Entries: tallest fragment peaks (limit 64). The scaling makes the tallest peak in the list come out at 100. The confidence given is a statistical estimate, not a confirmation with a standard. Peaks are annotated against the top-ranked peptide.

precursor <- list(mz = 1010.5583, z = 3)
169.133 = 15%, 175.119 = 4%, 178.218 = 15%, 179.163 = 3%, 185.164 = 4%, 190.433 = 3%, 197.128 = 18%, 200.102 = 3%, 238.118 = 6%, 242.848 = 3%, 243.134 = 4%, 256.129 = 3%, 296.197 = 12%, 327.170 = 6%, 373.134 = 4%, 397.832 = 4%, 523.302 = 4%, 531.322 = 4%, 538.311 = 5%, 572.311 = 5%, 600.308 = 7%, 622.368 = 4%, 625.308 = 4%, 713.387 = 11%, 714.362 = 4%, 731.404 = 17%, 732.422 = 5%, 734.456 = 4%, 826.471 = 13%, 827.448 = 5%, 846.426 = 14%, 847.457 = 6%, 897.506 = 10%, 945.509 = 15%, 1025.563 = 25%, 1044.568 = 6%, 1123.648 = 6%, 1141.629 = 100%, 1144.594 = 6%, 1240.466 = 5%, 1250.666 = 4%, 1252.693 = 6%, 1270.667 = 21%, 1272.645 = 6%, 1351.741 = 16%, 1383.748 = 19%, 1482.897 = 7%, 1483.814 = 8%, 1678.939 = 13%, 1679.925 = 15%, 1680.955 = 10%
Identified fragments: 175.12: y1 +R | 531.32: y5 | 731.40: y7 +AE | 846.43: y8 +D | 945.51: y9 +V | 1044.57: y10 +V | 1141.63: y11 +P | 1270.67: y12 +E | 1383.75: y13 +L | 1678.94: y16 +PVV | 600.31: b6 | 713.39: b7 +L | 826.47: b8 +L | 897.51: b9 +A | 1025.56: b10 +Q | 1351.74: b14 | 169.13: int. PV-CO | 197.13: int. PV | 200.10: int. AQ | 238.12: int. PSA-H2O | 243.13: int. LE | 256.13: int. PSA | 296.20: int. PVV | 327.17: int. PSAA | 373.13: int. DDAA
Best hit: KDDAAVLLAQPSAAPVVLEPVVDAETAALR
Match probability: 99%
Theoretical neutral mass: 3028.6445 Da
Error: +2.8 ppm
Explained intensity: 71%
Cleavages seen: 15 of 29
Source protein: Uncharacterized protein (I4F81_009071, A0ACC3C9A6)
Position in protein: 40-69
Measured neutral mass: 3028.653 Da

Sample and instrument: The analysed material came from Pyropia haitanensis. Recorded for this sample: material: thalli; treatment: desiccation to 5% relative water content. Proteolysis: trypsin. Setup: Orbitrap Fusion Lumos, HCD.